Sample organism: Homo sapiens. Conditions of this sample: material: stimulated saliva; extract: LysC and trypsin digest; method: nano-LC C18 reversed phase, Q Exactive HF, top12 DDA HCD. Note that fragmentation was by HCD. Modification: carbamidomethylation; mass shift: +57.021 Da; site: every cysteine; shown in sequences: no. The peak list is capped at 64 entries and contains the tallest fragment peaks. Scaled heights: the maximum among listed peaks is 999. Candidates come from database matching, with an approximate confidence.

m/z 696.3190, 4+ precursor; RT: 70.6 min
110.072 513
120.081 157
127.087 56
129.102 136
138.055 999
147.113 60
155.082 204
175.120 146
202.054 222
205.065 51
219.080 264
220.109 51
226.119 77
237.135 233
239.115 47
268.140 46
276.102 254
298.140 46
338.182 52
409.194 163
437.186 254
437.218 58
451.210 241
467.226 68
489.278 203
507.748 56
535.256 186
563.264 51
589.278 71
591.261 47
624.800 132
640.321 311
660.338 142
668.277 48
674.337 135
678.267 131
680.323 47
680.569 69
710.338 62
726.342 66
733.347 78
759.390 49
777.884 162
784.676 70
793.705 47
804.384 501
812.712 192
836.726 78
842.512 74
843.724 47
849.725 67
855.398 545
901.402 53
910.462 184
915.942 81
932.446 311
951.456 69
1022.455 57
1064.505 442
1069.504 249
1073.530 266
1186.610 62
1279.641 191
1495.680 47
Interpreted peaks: 110.072 imm. H, 120.081 imm. F, 155.082 b2-CH4SO, 175.120 y1, 205.065 int M[Oxidation]G, 219.080 b2, 276.102 b3, 298.140 int PEA, 489.278 y4, 535.256 y9++, 591.261 b8-CH4SO, 640.321 y11++, 680.323 parent-CH4SO++++, 680.569 parent-CH4SO++++ iso1, 733.347 y6, 777.884 y14++, 793.705 y22+++, 804.384 y7, 812.712 y23+++, 855.398 y25+++, 915.942 y16++, 932.446 y8, 951.456 y17++, 1064.505 y19++, 1069.504 y9, 1279.641 y11
Hits:
1. AM[Oxidation]GAGGGHPEAFESSTPLHQAEDSQVR, confident, 99%
Modifications: oxidation on M2 | Explained intensity: 53% | Bond coverage: 15 of 26 | Protein's organism: Homo sapiens | Measured neutral mass: 2781.247 Da | Order taken from the database: A1-M2, G6-H8, P9-E10, F12-E13, S14-T16, P17-L18, E22-D23, S24-V26